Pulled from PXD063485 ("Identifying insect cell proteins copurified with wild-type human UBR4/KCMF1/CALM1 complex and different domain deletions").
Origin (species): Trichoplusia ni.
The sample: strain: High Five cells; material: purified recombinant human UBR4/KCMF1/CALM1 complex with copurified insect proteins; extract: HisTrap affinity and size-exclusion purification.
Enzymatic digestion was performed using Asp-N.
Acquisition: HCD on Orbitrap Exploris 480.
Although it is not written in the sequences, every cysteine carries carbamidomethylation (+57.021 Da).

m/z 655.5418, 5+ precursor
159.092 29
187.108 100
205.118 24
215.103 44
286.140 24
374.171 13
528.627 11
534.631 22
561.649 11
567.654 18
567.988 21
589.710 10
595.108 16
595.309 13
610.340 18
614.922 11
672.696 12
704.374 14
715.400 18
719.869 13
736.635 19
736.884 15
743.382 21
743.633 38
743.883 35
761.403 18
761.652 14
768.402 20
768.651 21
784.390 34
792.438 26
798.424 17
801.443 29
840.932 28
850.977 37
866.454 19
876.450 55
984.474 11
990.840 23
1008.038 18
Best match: DAKRLIGRKFEDATVQADMKHWPFEVVS (prob. 90%)
Mods: none
Formula: C147H229N41O42S
Share of listed intensity explained: 44%
Bonds covered: 8 of 27
Neutral mass: 3272.673 Da
Order not fixed by the main ion series: D1-D12, A13-T14, A17-D18, M19-W22, P23-E25, V27-S28
Identified fragments: y(2)-H2O at 187.11; b(15)(2+) at 850.98; b(14)(2+) at 801.44; imm(W) at 159.09; b(14)-H2O(2+) at 792.44; y(2) at 205.12; b(25)(3+) at 990.84; b(14)(3+) at 534.63; b(15)(3+)+i at 567.99; b(22)(3+) at 866.45; b(18)(2+) at 1008.04; b(15)(3+) at 567.65; b(16)(3+) at 610.34; b(12)(2+) at 715.40; PFE internal at 374.17